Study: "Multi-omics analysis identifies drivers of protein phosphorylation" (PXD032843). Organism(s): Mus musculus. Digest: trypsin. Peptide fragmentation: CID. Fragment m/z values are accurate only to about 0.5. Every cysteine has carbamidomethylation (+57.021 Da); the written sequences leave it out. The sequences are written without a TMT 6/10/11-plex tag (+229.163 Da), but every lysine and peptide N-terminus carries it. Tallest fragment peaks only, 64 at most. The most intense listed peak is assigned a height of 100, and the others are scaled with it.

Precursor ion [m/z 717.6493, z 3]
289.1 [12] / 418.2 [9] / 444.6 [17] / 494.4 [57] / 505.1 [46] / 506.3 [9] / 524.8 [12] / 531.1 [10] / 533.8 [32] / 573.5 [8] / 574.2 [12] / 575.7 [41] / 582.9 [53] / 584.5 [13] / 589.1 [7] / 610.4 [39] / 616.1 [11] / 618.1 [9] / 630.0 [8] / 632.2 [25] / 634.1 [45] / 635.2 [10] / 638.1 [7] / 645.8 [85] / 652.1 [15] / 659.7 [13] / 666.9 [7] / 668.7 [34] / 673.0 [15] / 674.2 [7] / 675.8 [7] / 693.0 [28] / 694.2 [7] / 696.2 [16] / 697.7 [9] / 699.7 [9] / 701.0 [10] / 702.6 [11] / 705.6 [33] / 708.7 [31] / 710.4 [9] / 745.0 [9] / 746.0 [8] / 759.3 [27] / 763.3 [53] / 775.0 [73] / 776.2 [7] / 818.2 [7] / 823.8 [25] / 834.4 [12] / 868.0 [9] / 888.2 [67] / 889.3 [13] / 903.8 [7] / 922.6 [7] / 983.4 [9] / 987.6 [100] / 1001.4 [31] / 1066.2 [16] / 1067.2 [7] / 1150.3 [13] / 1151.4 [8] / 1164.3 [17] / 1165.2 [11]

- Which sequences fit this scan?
  TEEGEIVYS[+79.9663]AEESENR
How sure: almost certain, 99%

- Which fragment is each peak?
  - 289.1: y2
- 418.2: y3
- 505.1: y4
- 634.1: y5
- 763.3: y6
- 834.4: y7
- 1001.4: y8
- 1164.3: y9
- 582.9: y9^2
- 632.2: y10^2
- 589.1: b3
- 888.2: b6
- 987.6: b7
- 1150.3: b8
- 575.7: b8^2
- 659.7: b9^2
- 759.3: b11^2
- 823.8: b12^2
- 616.1: y5-H2O
- 533.8: y9-H3PO4^2
- 610.4: b9-H3PO4^2
- 645.8: b10-H3PO4^2
- 710.4: b11-H3PO4^2
- 818.2: b13-H3PO4^2
- 922.6: b14-H2O^2
- 775.0: b12-H3PO4^2 or b5
- 506.3: y4 M+1
- 635.2: y5 M+1
- 889.3: b6 M+1
- 1151.4: b8 M+1
- 1165.2: y9 M+1

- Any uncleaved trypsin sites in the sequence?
  The peptide contains none.